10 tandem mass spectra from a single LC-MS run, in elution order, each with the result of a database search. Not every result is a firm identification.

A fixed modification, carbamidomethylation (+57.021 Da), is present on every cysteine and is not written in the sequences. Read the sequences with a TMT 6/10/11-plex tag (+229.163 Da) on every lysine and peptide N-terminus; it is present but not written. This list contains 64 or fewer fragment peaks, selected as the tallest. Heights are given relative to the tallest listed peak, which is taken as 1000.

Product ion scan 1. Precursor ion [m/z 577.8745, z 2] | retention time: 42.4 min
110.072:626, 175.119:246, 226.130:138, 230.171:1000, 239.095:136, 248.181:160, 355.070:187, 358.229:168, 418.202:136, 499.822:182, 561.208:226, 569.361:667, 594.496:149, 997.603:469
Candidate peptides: none found
Observed mass: 1153.734 Da

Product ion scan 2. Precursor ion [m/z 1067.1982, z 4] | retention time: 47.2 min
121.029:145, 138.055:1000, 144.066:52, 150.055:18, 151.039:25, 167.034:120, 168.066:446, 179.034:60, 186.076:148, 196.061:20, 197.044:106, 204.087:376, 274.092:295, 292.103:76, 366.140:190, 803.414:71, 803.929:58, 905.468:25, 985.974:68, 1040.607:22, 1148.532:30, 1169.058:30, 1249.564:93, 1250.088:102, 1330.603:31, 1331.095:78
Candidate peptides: no reliable match
Observed mass: 4264.764 Da

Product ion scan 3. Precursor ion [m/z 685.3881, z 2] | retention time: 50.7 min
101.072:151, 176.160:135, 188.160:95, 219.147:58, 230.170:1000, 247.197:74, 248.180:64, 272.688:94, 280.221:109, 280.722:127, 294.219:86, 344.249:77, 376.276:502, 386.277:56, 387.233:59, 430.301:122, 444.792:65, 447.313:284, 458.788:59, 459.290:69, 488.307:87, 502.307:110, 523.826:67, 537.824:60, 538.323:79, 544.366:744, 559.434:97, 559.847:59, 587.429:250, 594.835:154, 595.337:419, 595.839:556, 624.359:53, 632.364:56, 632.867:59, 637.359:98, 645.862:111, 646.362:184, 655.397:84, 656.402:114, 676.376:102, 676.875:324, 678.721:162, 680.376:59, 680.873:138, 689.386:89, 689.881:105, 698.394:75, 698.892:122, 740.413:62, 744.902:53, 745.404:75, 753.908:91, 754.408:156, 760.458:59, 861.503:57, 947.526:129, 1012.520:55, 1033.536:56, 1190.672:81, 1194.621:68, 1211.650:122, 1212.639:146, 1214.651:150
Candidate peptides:
#1 RQGYEMK: 80%
Observed mass: 1368.762 Da
Ions assigned:
376.276 y1
386.277 b1
676.376 prec-H2O++
676.875 prec-NH3++
101.072 Imm-Q
230.170 cleaved tag

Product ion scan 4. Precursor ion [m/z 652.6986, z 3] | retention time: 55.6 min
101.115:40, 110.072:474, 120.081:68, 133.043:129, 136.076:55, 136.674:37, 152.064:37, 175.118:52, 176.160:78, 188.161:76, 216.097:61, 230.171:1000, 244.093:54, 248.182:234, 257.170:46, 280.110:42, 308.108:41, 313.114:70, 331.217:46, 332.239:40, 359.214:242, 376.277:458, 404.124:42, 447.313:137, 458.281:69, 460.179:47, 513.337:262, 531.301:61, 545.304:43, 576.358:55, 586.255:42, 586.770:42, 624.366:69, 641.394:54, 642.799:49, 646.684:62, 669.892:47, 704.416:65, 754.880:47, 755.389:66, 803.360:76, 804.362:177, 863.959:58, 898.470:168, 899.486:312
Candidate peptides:
#1 EVCKNYQEAK: 95%
Backbone bonds with an ion: 8 of 9 | Observed mass: 1955.074 Da
Ions assigned:
376.277 y1
447.313 y2
576.358 y3
704.416 y4
669.892 y7++
359.214 b1
458.281 b2
545.304 b5++
755.389 b8++
331.217 a1
133.043 Imm-C(cam)
136.076 Imm-Y
230.171 cleaved tag

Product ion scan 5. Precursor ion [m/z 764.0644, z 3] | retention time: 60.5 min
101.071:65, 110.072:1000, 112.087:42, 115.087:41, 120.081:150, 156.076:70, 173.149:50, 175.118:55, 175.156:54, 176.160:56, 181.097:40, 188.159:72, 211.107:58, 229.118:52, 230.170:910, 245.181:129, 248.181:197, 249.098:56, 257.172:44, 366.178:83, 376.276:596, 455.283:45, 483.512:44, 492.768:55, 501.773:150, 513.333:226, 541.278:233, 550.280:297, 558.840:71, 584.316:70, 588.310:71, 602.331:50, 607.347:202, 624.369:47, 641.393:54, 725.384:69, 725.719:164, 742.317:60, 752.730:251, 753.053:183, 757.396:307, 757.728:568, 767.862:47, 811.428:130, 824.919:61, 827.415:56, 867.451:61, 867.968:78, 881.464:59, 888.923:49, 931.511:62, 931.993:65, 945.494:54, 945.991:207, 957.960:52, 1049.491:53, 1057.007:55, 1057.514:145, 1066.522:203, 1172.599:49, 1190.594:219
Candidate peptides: unassigned
Observed mass: 2289.171 Da

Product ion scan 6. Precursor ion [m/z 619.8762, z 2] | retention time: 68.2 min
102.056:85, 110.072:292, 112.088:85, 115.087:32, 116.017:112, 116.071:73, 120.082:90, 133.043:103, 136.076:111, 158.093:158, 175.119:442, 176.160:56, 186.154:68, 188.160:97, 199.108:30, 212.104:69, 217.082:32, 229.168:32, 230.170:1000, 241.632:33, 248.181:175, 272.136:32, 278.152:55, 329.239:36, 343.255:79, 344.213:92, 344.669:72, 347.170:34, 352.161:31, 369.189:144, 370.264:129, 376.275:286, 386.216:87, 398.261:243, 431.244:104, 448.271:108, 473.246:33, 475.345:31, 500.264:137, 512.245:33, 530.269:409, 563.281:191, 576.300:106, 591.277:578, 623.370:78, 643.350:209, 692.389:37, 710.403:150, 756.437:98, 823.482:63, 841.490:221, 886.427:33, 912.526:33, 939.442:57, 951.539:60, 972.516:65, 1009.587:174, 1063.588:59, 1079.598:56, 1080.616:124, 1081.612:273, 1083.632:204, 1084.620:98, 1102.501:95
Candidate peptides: unknown
Observed mass: 1237.738 Da
A peptide near this m/z would explain some peaks: NSCPPTSELLGSPNR (3+, m/z 619.98): y1 175.119, y3 386.216, b2 431.244, y4 473.246, y5 530.269, b3 591.277, y6 643.350, y7 756.437, b6 886.427, y9 972.516, b8 1102.501

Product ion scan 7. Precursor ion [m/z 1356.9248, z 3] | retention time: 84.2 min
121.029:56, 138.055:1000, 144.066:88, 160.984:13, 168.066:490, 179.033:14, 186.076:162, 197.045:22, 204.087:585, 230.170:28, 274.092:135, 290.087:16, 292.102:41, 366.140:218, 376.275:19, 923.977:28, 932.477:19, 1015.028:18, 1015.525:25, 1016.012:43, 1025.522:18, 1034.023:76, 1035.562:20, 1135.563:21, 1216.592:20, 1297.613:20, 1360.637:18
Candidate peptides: no peptide assigned
Observed mass: 4067.753 Da

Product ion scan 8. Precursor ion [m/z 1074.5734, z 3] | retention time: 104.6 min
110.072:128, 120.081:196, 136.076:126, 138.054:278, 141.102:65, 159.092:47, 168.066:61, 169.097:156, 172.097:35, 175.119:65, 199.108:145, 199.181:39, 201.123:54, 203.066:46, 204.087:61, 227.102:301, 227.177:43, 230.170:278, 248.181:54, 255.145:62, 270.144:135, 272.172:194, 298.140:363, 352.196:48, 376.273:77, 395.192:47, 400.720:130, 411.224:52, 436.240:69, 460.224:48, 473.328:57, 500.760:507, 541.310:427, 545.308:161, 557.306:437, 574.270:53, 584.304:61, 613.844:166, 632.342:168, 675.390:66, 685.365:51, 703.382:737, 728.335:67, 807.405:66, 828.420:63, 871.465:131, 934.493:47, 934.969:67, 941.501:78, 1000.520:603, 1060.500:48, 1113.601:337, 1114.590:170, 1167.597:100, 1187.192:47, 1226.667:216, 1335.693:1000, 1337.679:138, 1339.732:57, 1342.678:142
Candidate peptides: unassigned
Observed mass: 3220.698 Da

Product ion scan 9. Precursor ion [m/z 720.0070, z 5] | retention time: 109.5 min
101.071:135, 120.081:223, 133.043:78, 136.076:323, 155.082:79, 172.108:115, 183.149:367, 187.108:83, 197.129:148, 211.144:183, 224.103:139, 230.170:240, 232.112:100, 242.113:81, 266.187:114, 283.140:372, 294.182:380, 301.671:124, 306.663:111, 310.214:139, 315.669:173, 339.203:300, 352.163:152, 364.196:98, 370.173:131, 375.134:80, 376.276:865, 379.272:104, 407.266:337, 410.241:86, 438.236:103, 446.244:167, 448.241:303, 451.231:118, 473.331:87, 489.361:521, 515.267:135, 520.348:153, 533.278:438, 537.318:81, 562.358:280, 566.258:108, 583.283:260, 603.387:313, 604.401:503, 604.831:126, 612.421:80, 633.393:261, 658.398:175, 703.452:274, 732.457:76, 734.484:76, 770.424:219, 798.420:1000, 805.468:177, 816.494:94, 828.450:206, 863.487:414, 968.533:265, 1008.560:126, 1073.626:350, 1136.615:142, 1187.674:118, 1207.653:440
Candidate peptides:
#1 TDSPPAPIQAPPVILTLPGQSVNPLCVDIK: 90%
Backbone bonds with an ion: 13 of 29 | Observed mass: 3594.999 Da
Ions assigned:
376.276 y1
489.361 y2
703.452 y4
863.487 y5
1073.626 y7
537.318 y7++
1187.674 y8
828.450 y13++
446.244 b2
533.278 b3
798.420 b6
1008.560 b8
1136.615 b9
1207.653 b10
294.182 y3-NH3++
515.267 b3-H2O
770.424 a6
155.082 int PG
183.149 int PI-CO
187.108 int SV
197.129 int PV
211.144 int PI
283.140 int PGQ
310.214 int PVI
339.203 int PIQ
370.173 int PGQS
375.134 int CVD
407.266 int PPVI
410.241 int APIQ
520.348 int PPVIL
583.283 int PGQSVN
101.071 Imm-Q
133.043 Imm-C(cam)
230.170 cleaved tag

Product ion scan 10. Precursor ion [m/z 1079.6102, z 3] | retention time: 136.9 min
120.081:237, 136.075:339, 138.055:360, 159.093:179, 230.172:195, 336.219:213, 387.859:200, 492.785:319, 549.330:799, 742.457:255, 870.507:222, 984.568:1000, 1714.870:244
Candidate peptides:
#1 TLNLAQNLLAQLPEELFDPLGSLQTLR: 60%
Observed mass: 3235.809 Da
Ions assigned:
1714.870 y15
742.457 b5
984.568 b7
870.507 y8-NH3
120.081 Imm-F
230.172 cleaved tag

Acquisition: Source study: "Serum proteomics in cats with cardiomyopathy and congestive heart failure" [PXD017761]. The sample was sourced from Felis catus. The study looks for serum protein biomarkers of feline primary cardiomyopathy with congestive heart failure. Serum from cats with cardiomyopathy and congestive heart failure, cats with asymptomatic cardiomyopathy and healthy cats was compared by TMT-based quantitative proteomics. Each run is a TMT sixplex pool of five samples plus a pooled internal standard. Cleavage enzyme: trypsin. Spectra from Q Exactive.